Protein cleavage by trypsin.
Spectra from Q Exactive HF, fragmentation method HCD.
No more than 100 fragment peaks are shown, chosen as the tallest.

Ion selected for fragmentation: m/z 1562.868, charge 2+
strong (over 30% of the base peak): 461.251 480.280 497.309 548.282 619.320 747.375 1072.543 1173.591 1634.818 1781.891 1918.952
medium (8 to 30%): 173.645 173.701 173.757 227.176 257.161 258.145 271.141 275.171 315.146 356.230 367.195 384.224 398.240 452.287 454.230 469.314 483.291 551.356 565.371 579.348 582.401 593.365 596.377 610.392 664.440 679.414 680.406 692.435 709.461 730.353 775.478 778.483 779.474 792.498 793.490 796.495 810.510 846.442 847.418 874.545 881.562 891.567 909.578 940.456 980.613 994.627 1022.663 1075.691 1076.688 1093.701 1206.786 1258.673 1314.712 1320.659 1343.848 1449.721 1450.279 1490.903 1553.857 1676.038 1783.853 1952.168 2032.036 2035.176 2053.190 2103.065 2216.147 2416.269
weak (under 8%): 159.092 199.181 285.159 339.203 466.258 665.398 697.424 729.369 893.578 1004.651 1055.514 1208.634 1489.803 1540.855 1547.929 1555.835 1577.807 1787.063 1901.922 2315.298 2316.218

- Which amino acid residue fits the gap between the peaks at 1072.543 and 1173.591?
  A difference of 101.048 is observed; it matches threonine (T), residue mass 101.048.

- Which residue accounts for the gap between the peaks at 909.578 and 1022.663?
  The residue mass of leucine or isoleucine (L/I) is 113.084, which matches the gap of 113.085.

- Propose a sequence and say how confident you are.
  1. LLGNVLVTVLAIHFGKEFTPEVQASWQK (almost certain)

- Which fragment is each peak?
  1072.543 y9 | 1918.952 y16 | 548.282 y4 | 619.320 y5 | 497.309 b5 | 1634.818 y14 | 747.375 y6 | 480.280 b5-NH3 | 1781.891 y15 | 461.251 y3 | 1173.591 y10 | 1490.903 b14 | 1343.848 b13 | 692.435 b7-NH3 | 792.498 b8-H2O | 846.442 y7 | 384.224 internal LGNV | 1093.701 b11 | 2103.065 y18 | 909.578 b9 | 593.365 b6-NH3 | 1320.659 y11 | 891.567 b9-H2O | 1553.857 p-H2O++ | 2032.036 y17 | 610.392 b6 | 793.490 b8-NH3 | 709.461 b7 | 2216.147 y19 | 730.353 y6-NH3 | 469.314 a5 | 810.510 b8 | 1022.663 b10 | 398.240 b4 | 2053.190 b19 | 271.141 internal GNV | 275.171 y2 | 2416.269 y21 | 258.145 y2-NH3 | 2035.176 b19-H2O | 1676.038 b16 | 227.176 b2 | 1076.688 b11-H2O isotope | 315.146 internal WQ | 1206.786 b12 | 1075.691 b11-H2O | 582.401 a6 | 257.161 y2-H2O | 1314.712 y23++ | 454.230 internal PEVQ | 1489.803 b27++ | 1547.929 b15 | 1208.634 y21++ | 199.181 a2 | 1055.514 y9-NH3 | 1577.807 y13 | 159.092 imm(W) | 729.369 y6-H2O | 1004.651 b10-H2O | 1787.063 b17-H2O | 1901.922 y16-NH3

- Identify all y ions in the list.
  y2, y3, y4, y5, y6, y7, y9, y10, y11, y13, y14, y15, y16, y17, y18, y19, y21 and y23.